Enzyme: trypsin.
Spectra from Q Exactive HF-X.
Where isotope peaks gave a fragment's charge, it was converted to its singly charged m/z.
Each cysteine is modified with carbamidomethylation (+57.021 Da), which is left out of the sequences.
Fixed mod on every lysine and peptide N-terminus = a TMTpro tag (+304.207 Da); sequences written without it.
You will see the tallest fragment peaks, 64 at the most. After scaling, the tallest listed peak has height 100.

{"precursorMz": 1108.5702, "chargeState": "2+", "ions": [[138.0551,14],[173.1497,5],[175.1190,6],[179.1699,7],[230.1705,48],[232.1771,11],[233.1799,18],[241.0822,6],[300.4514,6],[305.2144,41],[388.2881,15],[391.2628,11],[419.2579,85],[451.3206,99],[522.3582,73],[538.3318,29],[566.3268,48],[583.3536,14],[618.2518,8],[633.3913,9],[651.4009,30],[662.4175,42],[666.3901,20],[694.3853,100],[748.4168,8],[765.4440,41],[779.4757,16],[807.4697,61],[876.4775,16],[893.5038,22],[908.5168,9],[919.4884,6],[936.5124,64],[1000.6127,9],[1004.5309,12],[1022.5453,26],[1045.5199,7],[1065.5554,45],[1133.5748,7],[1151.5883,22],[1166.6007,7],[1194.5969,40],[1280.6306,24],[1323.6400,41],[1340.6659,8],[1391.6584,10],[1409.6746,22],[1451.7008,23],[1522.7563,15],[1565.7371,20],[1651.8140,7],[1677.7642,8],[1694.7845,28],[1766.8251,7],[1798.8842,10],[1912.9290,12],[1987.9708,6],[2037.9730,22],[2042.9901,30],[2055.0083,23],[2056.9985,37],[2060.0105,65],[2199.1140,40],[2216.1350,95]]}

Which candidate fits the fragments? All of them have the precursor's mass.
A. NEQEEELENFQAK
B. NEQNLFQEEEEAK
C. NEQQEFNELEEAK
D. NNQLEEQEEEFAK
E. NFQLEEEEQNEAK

Best fit: E

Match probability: 99%
Peak identities: 305.2144 -> tag ion; 391.2628 -> a1; 419.2579 -> b1; 451.3206 -> y1; 522.3582 -> y2; 538.3318 -> a2; 566.3268 -> b2; 633.3913 -> y3-18; 651.4009 -> y3; 666.3901 -> a3; 694.3853 -> b3; 748.4168 -> y4-17; 765.4440 -> y4; 779.4757 -> a4; 807.4697 -> b4; 876.4775 -> y5-17; 893.5038 -> y5; 908.5168 -> a5; 919.4884 -> b5-17; 936.5124 -> b5; 1004.5309 -> y6-18; 1022.5453 -> y6; 1065.5554 -> b6; 1133.5748 -> y7-18; 1151.5883 -> y7; 1166.6007 -> a7; 1194.5969 -> b7; 1280.6306 -> y8; 1323.6400 -> b8; 1391.6584 -> y9-18; 1409.6746 -> y9; 1451.7008 -> b9; 1522.7563 -> y10; 1565.7371 -> b10; 1677.7642 -> b11-17; 1694.7845 -> b11; 2216.1350 -> p